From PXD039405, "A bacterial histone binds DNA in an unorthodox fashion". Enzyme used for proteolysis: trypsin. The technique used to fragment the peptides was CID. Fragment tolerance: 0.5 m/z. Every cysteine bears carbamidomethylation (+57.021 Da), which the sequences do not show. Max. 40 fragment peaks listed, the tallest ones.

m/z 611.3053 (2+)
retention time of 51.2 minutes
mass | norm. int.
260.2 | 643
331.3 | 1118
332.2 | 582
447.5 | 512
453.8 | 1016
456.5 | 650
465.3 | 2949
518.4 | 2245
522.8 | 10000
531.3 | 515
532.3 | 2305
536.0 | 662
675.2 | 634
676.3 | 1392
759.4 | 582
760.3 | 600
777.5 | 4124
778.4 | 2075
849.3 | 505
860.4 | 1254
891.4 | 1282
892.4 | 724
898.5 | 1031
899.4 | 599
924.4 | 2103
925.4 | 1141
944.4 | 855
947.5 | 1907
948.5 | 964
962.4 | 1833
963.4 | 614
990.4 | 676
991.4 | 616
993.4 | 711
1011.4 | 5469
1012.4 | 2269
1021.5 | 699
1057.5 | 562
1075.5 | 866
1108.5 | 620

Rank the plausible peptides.
1. LPSM[+15.9949]TESEAIK (99%)

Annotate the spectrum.
1011.4 → y9
777.5 → y7
1012.4 → y9 isotope
924.4 → y8
778.4 → y7 isotope
962.4 → b9
676.3 → y6
891.4 → b8
925.4 → y8 isotope
331.3 → y3
453.8 → y8-H2O++
1075.5 → b10
944.4 → b9-H2O
892.4 → b8 isotope
993.4 → y9-H2O
260.2 → y2
675.2 → b6
1108.5 → y10
963.4 → b9 isotope
760.3 → y7-NH3
759.4 → y7-H2O
1057.5 → b10-H2O

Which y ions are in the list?
y2, y3, y6, y7, y8, y9 and y10.

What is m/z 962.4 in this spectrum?
At m/z 962.4 the ion is b9, which denotes the first 9 residues (LPSMTESEA), charge 1+.

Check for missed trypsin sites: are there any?
None were missed.

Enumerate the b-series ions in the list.
b6, b8, b9 and b10.